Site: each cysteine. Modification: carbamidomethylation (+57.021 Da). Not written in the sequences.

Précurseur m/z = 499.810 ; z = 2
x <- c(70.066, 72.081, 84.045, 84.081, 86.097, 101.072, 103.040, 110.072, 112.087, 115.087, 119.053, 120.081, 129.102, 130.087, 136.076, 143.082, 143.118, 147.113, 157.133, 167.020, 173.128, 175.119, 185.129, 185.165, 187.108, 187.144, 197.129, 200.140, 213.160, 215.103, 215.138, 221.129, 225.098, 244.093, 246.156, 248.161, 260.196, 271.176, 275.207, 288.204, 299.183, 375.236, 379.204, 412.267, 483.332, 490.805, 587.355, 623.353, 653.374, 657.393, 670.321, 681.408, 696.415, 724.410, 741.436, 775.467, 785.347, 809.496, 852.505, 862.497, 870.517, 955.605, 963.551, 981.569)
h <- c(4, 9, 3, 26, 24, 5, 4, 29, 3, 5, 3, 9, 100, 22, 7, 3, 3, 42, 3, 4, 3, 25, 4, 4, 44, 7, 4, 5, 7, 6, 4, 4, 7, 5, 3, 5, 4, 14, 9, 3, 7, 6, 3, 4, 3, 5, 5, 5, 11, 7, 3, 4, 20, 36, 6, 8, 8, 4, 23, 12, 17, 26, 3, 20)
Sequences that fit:
1. VINFIHKK (prob. 80%)
Neutral mass: 997.605 Da
Assignments:
147.113 → y1
275.207 → y2
412.267 → y3
213.160 → b2
587.355 → b5
724.410 → b6
852.505 → b7
129.102 → y1-H2O
130.087 → y1-NH3
185.165 → a2
696.415 → a6
490.805 → parent-H2O²⁺
72.081 → Imm-V
84.081 → Imm-K-NH3
86.097 → Imm-L/I
110.072 → Imm-H
120.081 → Imm-F

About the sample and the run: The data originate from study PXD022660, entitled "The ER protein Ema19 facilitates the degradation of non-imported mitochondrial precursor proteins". Species listed for the study: Chlamydomonas reinhardtii and Saccharomyces cerevisiae. Experimental condition: material: cell lysate; medium: full medium with 2% glucose; extract: GFP-Trap co-immunoprecipitation, on-bead tryptic digest. Digestion of the proteins employed trypsin. Instrument: Q Exactive HF. Fragments with a clear isotope pattern were recalculated as singly charged ions.